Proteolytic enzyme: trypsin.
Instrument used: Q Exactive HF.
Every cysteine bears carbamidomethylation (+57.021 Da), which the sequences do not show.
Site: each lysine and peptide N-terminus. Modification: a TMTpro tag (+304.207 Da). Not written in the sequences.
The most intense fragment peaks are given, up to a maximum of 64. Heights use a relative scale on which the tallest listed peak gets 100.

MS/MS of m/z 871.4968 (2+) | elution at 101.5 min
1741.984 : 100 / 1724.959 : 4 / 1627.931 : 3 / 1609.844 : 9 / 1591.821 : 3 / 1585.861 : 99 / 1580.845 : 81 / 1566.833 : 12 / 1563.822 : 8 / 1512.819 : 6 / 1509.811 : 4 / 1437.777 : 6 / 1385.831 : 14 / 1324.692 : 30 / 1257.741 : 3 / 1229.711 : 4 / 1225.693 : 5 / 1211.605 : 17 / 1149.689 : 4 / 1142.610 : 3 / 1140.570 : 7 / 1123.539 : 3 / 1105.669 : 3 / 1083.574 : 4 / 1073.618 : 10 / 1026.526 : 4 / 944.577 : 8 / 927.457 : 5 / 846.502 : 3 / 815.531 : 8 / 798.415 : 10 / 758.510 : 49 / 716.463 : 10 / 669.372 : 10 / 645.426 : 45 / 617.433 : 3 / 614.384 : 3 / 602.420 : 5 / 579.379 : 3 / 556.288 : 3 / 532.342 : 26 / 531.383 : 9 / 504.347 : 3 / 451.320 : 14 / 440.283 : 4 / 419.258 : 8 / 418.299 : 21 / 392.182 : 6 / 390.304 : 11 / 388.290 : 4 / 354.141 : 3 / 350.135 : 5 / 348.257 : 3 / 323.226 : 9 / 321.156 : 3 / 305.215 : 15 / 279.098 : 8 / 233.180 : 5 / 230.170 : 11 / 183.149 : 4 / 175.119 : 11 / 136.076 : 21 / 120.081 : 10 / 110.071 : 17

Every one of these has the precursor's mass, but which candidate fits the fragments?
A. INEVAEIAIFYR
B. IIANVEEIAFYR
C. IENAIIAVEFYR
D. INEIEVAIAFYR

B (IIANVEEIAFYR).

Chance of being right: 0.99
Peak annotations:
120.081	imm(F)
136.076	imm(Y)
175.119	y1
305.215	cleaved tag
321.156	y2-NH3
390.304	a1
418.299	b1
531.383	b2
556.288	y4
602.420	b3
669.372	y5
716.463	b4
798.415	y6
815.531	b5
927.457	y7
944.577	b6
1026.526	y8
1073.618	b7
1123.539	y9-NH3
1140.570	y9
1211.605	y10
1257.741	b9
1324.692	y11
1741.984	precursor